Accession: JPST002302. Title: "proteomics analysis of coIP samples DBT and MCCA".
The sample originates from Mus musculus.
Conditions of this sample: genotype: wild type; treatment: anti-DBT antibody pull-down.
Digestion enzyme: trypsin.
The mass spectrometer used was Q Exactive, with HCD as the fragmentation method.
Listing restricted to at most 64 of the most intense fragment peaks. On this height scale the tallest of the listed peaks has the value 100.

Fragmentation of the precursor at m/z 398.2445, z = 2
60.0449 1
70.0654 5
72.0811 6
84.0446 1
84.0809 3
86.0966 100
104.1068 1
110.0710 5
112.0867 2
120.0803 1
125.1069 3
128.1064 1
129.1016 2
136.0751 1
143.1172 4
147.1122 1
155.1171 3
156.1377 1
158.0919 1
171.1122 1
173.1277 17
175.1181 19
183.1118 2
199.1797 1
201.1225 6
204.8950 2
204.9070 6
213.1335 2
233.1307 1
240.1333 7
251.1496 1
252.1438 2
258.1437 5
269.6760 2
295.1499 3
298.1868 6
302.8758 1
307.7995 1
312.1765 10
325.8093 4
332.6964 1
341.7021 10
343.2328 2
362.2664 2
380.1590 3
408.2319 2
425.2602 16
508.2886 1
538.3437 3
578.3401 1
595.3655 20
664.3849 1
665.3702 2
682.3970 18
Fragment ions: {"60.0449": "Imm-S", "86.0966": "Imm-L/I", "110.0710": "Imm-H", "112.0867": "Imm-R-NH3", "143.1172": "internal GL-CO", "158.0919": "y1-NH3", "171.1122": "internal GL", "173.1277": "a2", "175.1181": "y1", "183.1118": "b2-H2O", "201.1225": "b2", "240.1333": "b3-H2O", "251.1496": "internal LH", "258.1437": "b3", "269.6760": "y4^2", "295.1499": "y2-NH3", "298.1868": "y5^2", "312.1765": "y2", "332.6964": "y6-H2O^2", "341.7021": "y6^2", "408.2319": "y3-NH3", "425.2602": "y3", "538.3437": "y4", "578.3401": "y5-NH3", "595.3655": "y5", "664.3849": "y6-H2O", "665.3702": "y6-NH3", "682.3970": "y6"}
Hits:
1. LSGLLHR 99%
Chemical formula: C35H62N12O9 | Precursor error: -2.3 ppm | Bonds covered: 6 of 6 | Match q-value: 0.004 | From protein: Trifunctional enzyme subunit beta, mitochondrial (Hadhb, Q99JY0) | Protein's organism: Mus musculus | Observed mass: 794.474 Da | Peptide ends: one end was not made by the enzyme | Residues the ladder does not order: none